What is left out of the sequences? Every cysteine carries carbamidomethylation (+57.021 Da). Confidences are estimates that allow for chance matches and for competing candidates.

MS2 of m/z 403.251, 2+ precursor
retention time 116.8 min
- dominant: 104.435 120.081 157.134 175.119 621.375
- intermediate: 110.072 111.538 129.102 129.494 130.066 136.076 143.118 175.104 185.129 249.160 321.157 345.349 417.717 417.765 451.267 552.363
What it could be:
* ALGILYR, highly likely, 95%
Theoretical neutral mass: 804.4858 Da
Source protein: Enoyl-CoA hydratase/isomerase family protein (L490_4542, A0ABR4RKW3)
Position in protein: 175-181
Taxon: Bordetella bronchiseptica
Measured neutral mass: 804.487 Da
Peak assignments: y(1) at 175.119, y(3) at 451.267, y(5) at 621.375, b(2) at 185.129, y(2)-NH3 at 321.157, a(2) at 157.134, imm(Y) at 136.076

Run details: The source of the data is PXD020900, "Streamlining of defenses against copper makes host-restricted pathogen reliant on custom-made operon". The sample comes from Bordetella bronchiseptica. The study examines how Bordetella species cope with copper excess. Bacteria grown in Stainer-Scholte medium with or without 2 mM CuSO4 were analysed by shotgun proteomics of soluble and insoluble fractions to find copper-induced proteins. Recorded for this sample: material: cells; medium: Stainer-Scholte medium. Digested with trypsin. The instrument used was Q Exactive.